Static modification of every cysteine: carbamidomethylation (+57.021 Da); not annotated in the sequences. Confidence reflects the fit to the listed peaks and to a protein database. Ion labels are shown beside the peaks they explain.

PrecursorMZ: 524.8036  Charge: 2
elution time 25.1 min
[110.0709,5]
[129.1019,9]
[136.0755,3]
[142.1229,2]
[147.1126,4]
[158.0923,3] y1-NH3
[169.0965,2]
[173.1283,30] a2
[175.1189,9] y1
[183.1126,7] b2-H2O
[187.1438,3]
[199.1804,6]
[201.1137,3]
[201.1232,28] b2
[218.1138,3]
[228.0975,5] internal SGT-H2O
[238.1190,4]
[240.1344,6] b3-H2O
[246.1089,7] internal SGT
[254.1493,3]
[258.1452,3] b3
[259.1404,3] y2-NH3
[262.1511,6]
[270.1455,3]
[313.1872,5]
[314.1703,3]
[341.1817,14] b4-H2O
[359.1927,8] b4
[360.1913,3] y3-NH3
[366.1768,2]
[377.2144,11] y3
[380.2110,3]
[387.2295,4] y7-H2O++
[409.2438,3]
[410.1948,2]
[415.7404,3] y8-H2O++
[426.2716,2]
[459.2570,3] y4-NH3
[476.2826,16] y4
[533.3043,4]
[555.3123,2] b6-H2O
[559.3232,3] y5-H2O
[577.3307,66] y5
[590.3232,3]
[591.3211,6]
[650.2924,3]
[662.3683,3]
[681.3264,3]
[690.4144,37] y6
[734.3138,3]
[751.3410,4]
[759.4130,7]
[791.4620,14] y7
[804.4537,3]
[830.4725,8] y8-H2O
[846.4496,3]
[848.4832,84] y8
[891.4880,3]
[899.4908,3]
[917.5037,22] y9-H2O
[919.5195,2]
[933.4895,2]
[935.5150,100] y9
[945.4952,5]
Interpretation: ISGTITVTTR (confident)
Formula: C44H81N13O16 | Error: +0.2 ppm | Bonds covered: 8 of 9 | Taxon: Flavobacterium johnsoniae | Measured neutral mass: 1047.593 Da

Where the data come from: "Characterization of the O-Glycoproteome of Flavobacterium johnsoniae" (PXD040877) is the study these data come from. Source species: Flavobacterium johnsoniae UW101. Sample conditions: strain: UW101; extract: SDS-PAGE gel bands, trypsin digest. Digestion: trypsin. Instrument of acquisition: Orbitrap Fusion Lumos.